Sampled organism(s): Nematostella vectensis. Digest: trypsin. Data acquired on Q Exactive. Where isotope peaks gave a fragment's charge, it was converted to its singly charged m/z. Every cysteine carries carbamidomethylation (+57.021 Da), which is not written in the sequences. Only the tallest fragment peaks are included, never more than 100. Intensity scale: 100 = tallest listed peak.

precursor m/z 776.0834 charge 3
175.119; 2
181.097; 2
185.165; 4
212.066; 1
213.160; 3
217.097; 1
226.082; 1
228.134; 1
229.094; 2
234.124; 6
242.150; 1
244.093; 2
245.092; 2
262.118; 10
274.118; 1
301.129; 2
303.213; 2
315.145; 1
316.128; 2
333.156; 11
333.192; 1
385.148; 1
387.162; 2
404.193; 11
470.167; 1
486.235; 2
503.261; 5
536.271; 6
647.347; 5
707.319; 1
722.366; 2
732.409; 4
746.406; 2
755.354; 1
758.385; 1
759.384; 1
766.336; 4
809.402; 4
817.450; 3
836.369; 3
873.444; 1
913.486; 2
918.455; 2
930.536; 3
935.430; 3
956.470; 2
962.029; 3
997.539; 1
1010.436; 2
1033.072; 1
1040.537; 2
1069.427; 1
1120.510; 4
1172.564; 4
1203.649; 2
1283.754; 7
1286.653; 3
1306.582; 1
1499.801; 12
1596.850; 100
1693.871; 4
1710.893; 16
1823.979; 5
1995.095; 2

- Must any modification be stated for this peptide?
  Modifications to report: none.

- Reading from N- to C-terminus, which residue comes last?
  Arginine (R)

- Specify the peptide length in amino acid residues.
  22 residues.

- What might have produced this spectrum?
  1) NFAAVINPPQACILAVGGTEKR | 99%

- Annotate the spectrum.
  175.119,y1
303.213,y2
647.347,y6
817.450,y8
930.536,y9
1203.649,y11
1499.801,y14
1596.850,y15
1710.893,y16
1823.979,y17
962.029,y18++
997.539,y19++
1033.072,y20++
262.118,b2
333.156,b3
404.193,b4
503.261,b5
1693.871,y16-NH3
245.092,b2-NH3
315.145,b3-H2O
316.128,b3-NH3
387.162,b4-NH3
486.235,b5-NH3
234.124,a2
185.165,internal VI-CO
213.160,internal VI
228.134,internal IN
242.150,internal AAV

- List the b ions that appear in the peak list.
  b2, b3, b4 and b5.

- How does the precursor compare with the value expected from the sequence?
  That is an error of +0.9 ppm, since the calculated m/z is 776.0827.

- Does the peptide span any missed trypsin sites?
  1, on the C-terminal side of K21.

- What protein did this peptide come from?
  Acetyltransferase component of pyruvate dehydrogenase complex (NEMVEDRAFT_v1g227398, A7SQK2), residues 343 to 364.